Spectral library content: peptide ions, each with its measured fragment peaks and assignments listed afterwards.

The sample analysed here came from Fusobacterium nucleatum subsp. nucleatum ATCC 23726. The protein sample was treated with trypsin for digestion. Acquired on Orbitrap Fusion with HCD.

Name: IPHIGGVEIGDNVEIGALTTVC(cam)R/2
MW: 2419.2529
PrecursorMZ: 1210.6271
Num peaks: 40
173.449 41
173.458 29
175.119 38 y1
185.165 24
197.128 19
201.124 22
213.160 30
215.139 24
216.098 25
223.156 49
228.135 20 int(IGG)
235.119 54
244.093 20
251.151 34
283.141 19
330.166 20
330.192 27 b3-H2O
342.203 58 int(VEI)
348.203 74 b3
400.221 25
440.215 19
455.287 24
461.287 21 b4
787.421 44
803.443 19 b8
877.457 37 y8
878.448 20
990.539 26 y9
1105.564 42 y21++
1139.548 100
1154.090 24 y22++
1169.602 28
1172.619 21
1332.692 42 y12
1504.745 47 y14
1683.813 36
1684.820 41
1746.871 27 y16
1811.014 41
1959.979 53 y19
Estimated confidence: 0.90

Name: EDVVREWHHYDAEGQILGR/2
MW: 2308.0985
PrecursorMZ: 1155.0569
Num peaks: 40
173.450 17
175.120 23 y1
245.078 9 b2
265.119 7
293.114 11
314.136 11
344.147 7 b3
477.200 10
599.317 9 b5
643.391 34 y6
728.361 9 b6
826.395 16
827.397 17
843.471 100 y8
862.381 8 b14++
914.534 24
926.410 16 b15++
958.497 10 y9
964.512 51
1024.512 11 y17-NH3++
1033.025 67 y17++
1051.499 13 b8
1077.557 7
1090.538 10 y18++
1121.562 17 y10
1125.043 10
1137.546 13
1146.054 44 precursor-H2O++
1146.552 80 precursor-NH3++
1188.558 8 b9
1222.581 8
1229.567 7
1258.620 23 y11
1351.622 7 b10
1395.676 13 y12
1431.641 36
1466.648 45 b11
1581.759 14 y13
1667.729 7
1710.801 7 y14
Estimated confidence: 0.99

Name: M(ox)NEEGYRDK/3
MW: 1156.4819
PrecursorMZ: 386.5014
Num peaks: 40
110.071 15
125.035 14
129.066 13
129.102 52 y1-H2O
130.086 43 y1-NH3
136.076 100 immonium Y
147.113 33 y1
153.066 21
173.453 46
175.119 16
181.061 18
193.097 18
195.077 19
197.129 22
198.088 15 b2-CH4SO
216.098 13
217.064 18
254.078 13
255.110 13
282.109 17
290.146 15
291.156 19 y4++
303.146 15
303.213 14
310.103 14
319.667 47 y5++
327.079 16
366.094 16
375.183 35 y6-H2O++
400.229 13 y3-H2O
401.215 25 y3-NH3
418.242 31 y3
492.222 26 int(GYRD)
510.231 56
581.305 20 y4
621.262 16
638.327 71 y5
749.359 21 y6-H2O
777.357 19
906.397 14
Estimated confidence: 0.99

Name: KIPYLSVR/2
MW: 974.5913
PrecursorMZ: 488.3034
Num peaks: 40
110.071 12
120.081 64
129.102 100
130.086 10
133.043 7
136.076 26 immonium Y
147.113 17
175.119 18 y1
187.108 5
197.165 10
199.181 5
201.124 19
214.119 5
224.176 5 b2-H2O
229.119 5
233.129 17
233.165 20
242.187 6 b2
260.197 12
261.124 15
261.159 4
272.136 4
319.162 4
329.146 6
361.220 6 y3
367.714 8 y6++
374.208 6 int(IPY)
374.241 8
473.310 5
474.305 21 y4
499.300 8
588.336 6
637.368 19 y5
699.370 6
703.390 7
716.399 7
717.396 9 y6-NH3
734.421 79 y6
790.422 11
863.464 5
Estimated confidence: 0.99